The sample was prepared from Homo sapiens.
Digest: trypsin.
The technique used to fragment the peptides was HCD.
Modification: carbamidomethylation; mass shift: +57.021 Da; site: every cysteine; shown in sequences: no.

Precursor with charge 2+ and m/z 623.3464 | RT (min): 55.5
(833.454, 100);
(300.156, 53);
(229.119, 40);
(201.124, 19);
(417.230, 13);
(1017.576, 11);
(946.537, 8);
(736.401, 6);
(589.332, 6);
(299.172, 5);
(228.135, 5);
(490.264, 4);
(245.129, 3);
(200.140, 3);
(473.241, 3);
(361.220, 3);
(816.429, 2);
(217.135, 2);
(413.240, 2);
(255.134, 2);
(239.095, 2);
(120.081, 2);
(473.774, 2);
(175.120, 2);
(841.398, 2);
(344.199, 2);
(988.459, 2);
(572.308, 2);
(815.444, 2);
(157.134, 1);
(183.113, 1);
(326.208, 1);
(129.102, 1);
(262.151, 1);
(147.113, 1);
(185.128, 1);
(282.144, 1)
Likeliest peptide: N(+0.98)LALPFVEVSR (almost certain, 99%)
Modified residues: deamidation on N1 | Calculated mass: 1244.6765 Da | Precursor error: +1.4 ppm | Intensity explained: 92% | Residues whose order the peaks leave open: N1-L2
Matched peaks:
120.081	imm F
157.134	int. LA-CO
175.120	y1
185.128	int. LA
201.124	a2
217.135	int. PF-CO
229.119	b2
245.129	int. PF
262.151	y2
282.144	b3-H2O
300.156	b3
344.199	int. PFV
361.220	y3
413.240	b4
417.230	y7^2
473.241	y4-NH3
473.774	y8^2
490.264	y4
572.308	y5-NH3
589.332	y5
736.401	y6
815.444	y7-H2O
816.429	y7-NH3
833.454	y7
946.537	y8
1017.576	y9